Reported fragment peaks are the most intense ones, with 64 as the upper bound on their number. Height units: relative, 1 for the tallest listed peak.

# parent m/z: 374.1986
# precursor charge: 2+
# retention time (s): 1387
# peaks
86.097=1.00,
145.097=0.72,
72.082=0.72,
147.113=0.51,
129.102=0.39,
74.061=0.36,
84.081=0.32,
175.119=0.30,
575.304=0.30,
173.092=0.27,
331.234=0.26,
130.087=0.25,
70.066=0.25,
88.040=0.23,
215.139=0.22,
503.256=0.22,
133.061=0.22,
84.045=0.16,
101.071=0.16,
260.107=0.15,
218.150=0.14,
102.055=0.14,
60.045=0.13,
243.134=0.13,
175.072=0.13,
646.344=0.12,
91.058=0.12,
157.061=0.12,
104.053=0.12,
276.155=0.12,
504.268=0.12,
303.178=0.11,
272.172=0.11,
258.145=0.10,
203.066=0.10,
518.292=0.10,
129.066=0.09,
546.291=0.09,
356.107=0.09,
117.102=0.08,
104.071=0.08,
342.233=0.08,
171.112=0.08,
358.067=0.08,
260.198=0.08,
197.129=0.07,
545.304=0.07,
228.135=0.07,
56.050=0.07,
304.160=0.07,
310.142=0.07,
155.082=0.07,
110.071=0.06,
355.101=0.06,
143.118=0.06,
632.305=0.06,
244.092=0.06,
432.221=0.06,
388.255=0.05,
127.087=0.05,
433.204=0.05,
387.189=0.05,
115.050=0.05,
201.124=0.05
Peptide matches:
1) TAGLEEK (confidence 0.98)
Elemental formula: C31H54N8O13 | Theoretical neutral mass: 746.3810 Da | Precursor error: +2.2 ppm | Cleavages seen: 4 of 6
Matched peaks:
147.113  y1
276.155  y2
575.304  y5
646.344  y6
173.092  b2
129.102  y1-H2O
130.087  y1-NH3
258.145  y2-H2O
387.189  y3-H2O
155.082  b2-H2O
74.061  a1
145.097  a2
84.045  immonium E-H2O
84.081  immonium K-NH3
86.097  immonium L/I
102.055  immonium E

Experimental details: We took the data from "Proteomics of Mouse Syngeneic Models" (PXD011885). Taxon: Mus musculus. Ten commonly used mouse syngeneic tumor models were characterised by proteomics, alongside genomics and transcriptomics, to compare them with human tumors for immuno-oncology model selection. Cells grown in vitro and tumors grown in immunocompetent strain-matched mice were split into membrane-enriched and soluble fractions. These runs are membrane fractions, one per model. Recorded for this sample: strain: EMT6; tumor type: breast cancer; extract: membrane-enriched fraction. Cleaved with trypsin. For these measurements the instrument was Q Exactive and fragmentation was done by HCD.